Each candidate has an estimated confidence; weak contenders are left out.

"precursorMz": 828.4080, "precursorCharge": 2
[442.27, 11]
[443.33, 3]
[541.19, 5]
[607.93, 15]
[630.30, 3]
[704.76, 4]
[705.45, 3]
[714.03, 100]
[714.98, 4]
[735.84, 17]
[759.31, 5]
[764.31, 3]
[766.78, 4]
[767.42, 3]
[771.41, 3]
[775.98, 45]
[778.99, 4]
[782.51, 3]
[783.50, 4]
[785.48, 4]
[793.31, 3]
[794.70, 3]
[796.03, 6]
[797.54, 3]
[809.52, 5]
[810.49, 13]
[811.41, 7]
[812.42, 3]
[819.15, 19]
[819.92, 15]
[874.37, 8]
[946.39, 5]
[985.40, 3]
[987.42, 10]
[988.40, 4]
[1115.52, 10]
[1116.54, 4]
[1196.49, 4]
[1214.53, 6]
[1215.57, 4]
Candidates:
1) NDPDVKIDETSPPTK, probability 0.99
Monoisotopic mass: 1654.8050 Da | Precursor error: -2.1 ppm | Matched intensity: 56% | Bond coverage: 8 of 14 | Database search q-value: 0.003 | Observed mass: 1654.801 Da
Fragment matches: y4 = 442.27, y4 M+1 = 443.33, b5 = 541.19, y11 2+ or b11 2+ = 607.93, y6 = 630.30, y13 2+ = 714.03, y7 = 759.31, b7-H2O = 764.31, y14 2+ = 771.41, b7 = 782.51, prec-H2O 2+ = 819.15, y8 = 874.37, y9 = 987.42, y9 M+1 = 988.40, y10 = 1115.52, y10 M+1 = 1116.54, b11-H2O = 1196.49

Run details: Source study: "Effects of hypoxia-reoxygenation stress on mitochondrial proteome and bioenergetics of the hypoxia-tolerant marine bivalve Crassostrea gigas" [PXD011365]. organism=Magallana gigas. The sample: material: gill mitochondria; extract: phosphoprotein-enriched mitochondrial proteins. The proteins underwent trypsin digestion. Precursor fragmentation: CID. MS2 resolution: low (0.5 m/z tolerance).